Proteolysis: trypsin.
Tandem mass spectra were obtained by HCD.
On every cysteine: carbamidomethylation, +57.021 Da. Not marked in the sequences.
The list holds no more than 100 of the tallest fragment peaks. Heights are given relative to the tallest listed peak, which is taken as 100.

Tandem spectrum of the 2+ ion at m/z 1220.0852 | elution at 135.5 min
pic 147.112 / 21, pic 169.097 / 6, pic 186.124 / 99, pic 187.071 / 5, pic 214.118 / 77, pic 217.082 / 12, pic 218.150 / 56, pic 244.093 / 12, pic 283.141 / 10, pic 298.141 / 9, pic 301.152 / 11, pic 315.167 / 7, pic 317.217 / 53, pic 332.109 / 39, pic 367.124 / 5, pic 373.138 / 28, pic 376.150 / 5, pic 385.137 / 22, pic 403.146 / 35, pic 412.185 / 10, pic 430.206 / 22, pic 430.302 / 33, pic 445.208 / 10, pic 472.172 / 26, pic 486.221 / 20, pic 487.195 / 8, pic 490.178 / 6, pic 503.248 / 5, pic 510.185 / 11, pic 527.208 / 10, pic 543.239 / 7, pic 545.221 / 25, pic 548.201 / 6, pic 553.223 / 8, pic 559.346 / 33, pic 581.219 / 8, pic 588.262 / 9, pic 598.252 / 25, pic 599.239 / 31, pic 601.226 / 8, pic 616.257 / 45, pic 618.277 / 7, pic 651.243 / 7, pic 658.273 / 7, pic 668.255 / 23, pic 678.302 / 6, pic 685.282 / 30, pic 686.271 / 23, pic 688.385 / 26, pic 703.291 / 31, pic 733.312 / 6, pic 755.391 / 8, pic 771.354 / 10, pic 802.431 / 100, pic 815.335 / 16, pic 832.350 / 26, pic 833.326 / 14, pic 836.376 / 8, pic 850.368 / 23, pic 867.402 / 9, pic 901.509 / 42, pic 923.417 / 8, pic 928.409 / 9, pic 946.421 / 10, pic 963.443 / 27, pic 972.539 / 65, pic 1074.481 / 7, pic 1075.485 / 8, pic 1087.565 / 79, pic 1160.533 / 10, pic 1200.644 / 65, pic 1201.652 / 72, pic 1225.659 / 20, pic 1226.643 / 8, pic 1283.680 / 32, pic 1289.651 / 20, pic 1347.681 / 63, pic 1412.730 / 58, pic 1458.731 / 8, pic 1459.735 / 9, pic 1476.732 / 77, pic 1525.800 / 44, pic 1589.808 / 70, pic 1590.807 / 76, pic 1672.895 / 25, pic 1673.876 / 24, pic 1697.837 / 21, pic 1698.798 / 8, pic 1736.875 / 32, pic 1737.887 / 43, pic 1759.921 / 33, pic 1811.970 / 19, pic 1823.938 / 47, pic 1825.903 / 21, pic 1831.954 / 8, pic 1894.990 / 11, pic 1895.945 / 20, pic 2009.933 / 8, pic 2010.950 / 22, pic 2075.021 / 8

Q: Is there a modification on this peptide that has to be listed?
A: Modified: yes (oxidation on M11).

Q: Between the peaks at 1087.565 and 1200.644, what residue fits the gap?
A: Gap of 113.079 observed, consistent with residue mass 113.084 for leucine or isoleucine (L/I).

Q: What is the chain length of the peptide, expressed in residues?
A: 22 residues long.

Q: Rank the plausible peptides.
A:
1) NVSEDASFLEM[+15.9949]LDAVNEELVAK [99%]

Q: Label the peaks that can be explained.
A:
* 147.11 = y(1)
* 218.15 = y(2)
* 317.22 = y(3)
* 430.30 = y(4)
* 559.35 = y(5)
* 688.39 = y(6)
* 802.43 = y(7)
* 901.51 = y(8)
* 972.54 = y(9)
* 1087.57 = y(10)
* 1200.64 = y(11)
* 1347.68 = y(12)
* 1476.73 = y(13)
* 1589.81 = y(14)
* 1736.88 = y(15)
* 214.12 = b(2)
* 301.15 = b(3)
* 545.22 = b(5)
* 616.26 = b(6)
* 703.29 = b(7)
* 850.37 = b(8)
* 963.44 = b(9)
* 1283.68 = y(12)-CH4SO
* 1412.73 = y(13)-CH4SO
* 1458.73 = y(13)-H2O
* 1759.92 = y(16)-CH4SO
* 2075.02 = y(19)-CH4SO
* 283.14 = b(3)-H2O
* 412.19 = b(4)-H2O
* 527.21 = b(5)-H2O
* 598.25 = b(6)-H2O
* 599.24 = b(6)-NH3
* 685.28 = b(7)-H2O
* 686.27 = b(7)-NH3
* 832.35 = b(8)-H2O
* 833.33 = b(8)-NH3
* 946.42 = b(9)-NH3
* 1074.48 = b(10)-H2O
* 186.12 = a(2)
* 588.26 = a(6)
* 187.07 = int DA
* 217.08 = int SE
* 244.09 = int NE
* 332.11 = int SED
* 373.14 = int NEE
* 403.15 = int SEDA
* 486.22 = int NEEL
* 1075.49 = b(10)-H2O 13C
* 1201.65 = y(11) 13C
* 1459.74 = y(13)-H2O 13C
* 1590.81 = y(14) 13C
* 1737.89 = y(15) 13C

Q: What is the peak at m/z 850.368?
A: What appears at m/z 850.368 is b(8), namely the first 8 residues (NVSEDASF), charge 1+.